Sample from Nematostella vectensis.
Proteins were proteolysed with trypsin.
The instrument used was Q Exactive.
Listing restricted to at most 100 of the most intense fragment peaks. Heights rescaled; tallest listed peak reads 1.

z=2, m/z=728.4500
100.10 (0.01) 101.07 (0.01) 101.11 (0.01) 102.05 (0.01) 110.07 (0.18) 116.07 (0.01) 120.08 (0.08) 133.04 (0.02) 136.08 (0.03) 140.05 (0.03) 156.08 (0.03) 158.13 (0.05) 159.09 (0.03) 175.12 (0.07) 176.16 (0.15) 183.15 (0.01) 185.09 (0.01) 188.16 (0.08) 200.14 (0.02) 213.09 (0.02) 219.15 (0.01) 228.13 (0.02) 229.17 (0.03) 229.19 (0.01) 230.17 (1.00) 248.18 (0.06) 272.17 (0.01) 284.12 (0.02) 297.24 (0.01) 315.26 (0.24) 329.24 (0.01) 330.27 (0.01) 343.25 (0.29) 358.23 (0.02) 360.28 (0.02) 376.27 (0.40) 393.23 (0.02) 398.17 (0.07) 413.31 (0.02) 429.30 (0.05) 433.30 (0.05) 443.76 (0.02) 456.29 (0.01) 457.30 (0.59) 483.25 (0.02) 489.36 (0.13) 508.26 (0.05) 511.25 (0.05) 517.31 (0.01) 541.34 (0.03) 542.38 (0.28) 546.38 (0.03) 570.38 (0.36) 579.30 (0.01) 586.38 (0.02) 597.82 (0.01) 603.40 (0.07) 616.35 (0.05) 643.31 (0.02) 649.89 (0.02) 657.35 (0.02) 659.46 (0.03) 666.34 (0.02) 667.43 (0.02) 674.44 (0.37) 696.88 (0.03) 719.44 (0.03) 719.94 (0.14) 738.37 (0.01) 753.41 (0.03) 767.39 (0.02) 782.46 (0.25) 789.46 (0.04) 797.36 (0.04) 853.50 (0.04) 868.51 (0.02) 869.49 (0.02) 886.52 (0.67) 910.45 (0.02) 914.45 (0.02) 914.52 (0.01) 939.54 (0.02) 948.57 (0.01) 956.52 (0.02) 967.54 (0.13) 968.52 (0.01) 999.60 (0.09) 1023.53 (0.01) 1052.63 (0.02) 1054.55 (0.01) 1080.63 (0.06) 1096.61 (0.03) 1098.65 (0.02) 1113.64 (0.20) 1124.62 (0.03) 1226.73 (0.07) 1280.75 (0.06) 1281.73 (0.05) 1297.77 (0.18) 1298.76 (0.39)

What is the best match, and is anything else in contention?
(+229.16)-INLPDANIK(+229.16)
P(correct): 99%

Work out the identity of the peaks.
m/z 376.27: y1 +K(+229.16)
m/z 489.36: y2 +I
m/z 603.40: y3 +N
m/z 674.44: y4 +A
m/z 789.46: y5 +D
m/z 886.52: y6 +P
m/z 443.76: y6++
m/z 999.60: y7 +L
m/z 1113.64: y8 +N
m/z 343.25: b1 +(+229.16)-I
m/z 457.30: b2 +N
m/z 570.38: b3 +L
m/z 667.43: b4 +P
m/z 782.46: b5 +D
m/z 853.50: b6 +A
m/z 967.54: b7 +N
m/z 1080.63: b8 +I
m/z 586.38: y3-NH3
m/z 868.51: y6-H2O
m/z 869.49: y6-NH3
m/z 1096.61: y8-NH3
m/z 315.26: a1
m/z 429.30: a2
m/z 542.38: a3
m/z 939.54: a7
m/z 1052.63: a8
m/z 719.44: parent-H2O++
m/z 719.94: parent-NH3++
m/z 185.09: int. PD-CO
m/z 200.14: int. NL-CO
m/z 213.09: int. PD
m/z 228.13: int. NL
m/z 284.12: int. PDA
m/z 398.17: int. PDAN
m/z 511.25: int. PDANI
m/z 230.17: tag ion

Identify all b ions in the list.
b1, b2, b3, b4, b5, b6, b7 and b8.

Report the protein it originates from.
Neuroblast differentiation-associated protein AHNAK-like (NEMVEDRAFT_v1g192832, A7SRT1), residues 426 to 434.

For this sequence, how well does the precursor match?
The computed m/z is 728.4504; the error is therefore -0.6 ppm.

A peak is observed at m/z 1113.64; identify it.
m/z 1113.64 is due to y8, that is, the last 8 residues (NLPDANIK), charge 1+.